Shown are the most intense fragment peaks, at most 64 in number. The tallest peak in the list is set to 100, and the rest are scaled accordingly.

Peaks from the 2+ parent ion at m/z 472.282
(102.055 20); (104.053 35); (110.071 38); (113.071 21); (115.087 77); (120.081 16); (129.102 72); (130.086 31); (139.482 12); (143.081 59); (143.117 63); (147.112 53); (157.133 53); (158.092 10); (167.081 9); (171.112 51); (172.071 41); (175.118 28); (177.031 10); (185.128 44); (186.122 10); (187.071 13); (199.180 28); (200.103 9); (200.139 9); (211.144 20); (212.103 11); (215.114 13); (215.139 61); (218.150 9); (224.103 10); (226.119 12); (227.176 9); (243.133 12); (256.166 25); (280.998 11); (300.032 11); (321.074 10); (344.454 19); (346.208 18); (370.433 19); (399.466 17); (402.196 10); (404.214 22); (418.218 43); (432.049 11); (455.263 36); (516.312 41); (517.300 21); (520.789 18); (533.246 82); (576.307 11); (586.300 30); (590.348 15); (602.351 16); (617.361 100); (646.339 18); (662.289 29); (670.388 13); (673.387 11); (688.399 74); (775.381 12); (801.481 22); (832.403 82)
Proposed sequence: AAIATGLAQK (confidence 98%)
PTMs: none
Share of listed intensity explained: 32%
Bonds covered: 6 of 9
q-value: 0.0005
Source protein: Septum site-determining protein MinD (minD, P0AEZ5)
Cleavage: one end was not made by the enzyme
Order taken from the database: G6-L7, A8-Q9
Assigned peaks:
115.087 → a2
129.102 → y1-H2O
130.086 → y1-NH3
143.081 → b2
147.112 → y1
256.166 → b3
346.208 → y3
516.312 → y5
617.361 → y6
670.388 → y7-H2O
688.399 → y7
801.481 → y8

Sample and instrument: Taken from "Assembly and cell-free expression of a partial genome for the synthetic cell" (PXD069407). Sample conditions: material: cell-free expression reaction (PURE system); time: 16 h at 37 °C; extract: tryptic digest. Proteolytic enzyme: trypsin. Instrument for these spectra: Q Exactive.